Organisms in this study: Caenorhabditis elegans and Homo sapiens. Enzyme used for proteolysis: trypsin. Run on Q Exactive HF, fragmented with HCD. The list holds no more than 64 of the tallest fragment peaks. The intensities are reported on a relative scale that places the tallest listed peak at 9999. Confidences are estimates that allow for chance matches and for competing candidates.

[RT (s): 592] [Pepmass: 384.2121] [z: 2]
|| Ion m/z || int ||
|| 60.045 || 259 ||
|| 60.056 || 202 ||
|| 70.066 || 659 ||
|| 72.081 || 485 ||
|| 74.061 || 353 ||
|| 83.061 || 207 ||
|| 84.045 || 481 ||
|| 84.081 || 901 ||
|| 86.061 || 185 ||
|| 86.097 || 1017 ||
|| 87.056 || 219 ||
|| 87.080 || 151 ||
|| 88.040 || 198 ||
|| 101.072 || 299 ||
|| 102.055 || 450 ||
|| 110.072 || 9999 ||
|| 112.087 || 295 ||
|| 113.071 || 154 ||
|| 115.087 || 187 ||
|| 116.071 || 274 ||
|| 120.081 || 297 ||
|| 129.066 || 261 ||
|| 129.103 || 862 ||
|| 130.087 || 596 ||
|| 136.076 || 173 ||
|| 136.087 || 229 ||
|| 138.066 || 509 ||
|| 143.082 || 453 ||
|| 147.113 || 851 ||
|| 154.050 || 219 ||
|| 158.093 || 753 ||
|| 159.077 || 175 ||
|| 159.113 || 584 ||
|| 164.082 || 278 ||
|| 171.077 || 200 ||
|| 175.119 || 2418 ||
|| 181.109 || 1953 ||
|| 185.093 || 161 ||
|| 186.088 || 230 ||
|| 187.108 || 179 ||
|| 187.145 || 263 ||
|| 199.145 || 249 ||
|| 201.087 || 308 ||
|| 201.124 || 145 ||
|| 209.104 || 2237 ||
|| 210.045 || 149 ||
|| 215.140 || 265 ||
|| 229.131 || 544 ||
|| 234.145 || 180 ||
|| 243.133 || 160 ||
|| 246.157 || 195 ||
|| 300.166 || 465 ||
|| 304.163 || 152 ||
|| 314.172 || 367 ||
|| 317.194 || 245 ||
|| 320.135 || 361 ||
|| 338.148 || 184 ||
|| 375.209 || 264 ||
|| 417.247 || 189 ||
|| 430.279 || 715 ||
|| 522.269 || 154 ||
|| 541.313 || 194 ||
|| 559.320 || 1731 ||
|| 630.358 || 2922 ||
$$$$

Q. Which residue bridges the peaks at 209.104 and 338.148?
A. The residue matching the gap of 129.044 is glutamate (E), residue mass 129.043.

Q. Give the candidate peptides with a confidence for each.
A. HAELAAR
Match confidence: 99%

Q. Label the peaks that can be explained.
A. 175.12 y1, 246.16 y2, 317.19 y3, 430.28 y4, 559.32 y5, 630.36 y6, 209.10 b2, 338.15 b3, 522.27 b5, 158.09 y1-NH3, 229.13 y2-NH3, 300.17 y3-NH3, 541.31 y5-H2O, 320.14 b3-H2O, 181.11 a2, 375.21 prec-H2O++, 115.09 int. AA-CO, 143.08 int. AA, 201.09 int. AE, 215.14 int. EL-CO, 243.13 int. EL, 314.17 int. AEL, 84.05 Imm-E-H2O, 86.10 Imm-L/I, 102.06 Imm-E, 110.07 Imm-H, 112.09 Imm-R-NH3

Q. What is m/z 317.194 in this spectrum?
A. The annotation at m/z 317.194 is y3, which stands for the last 3 residues (AAR), charge 1+.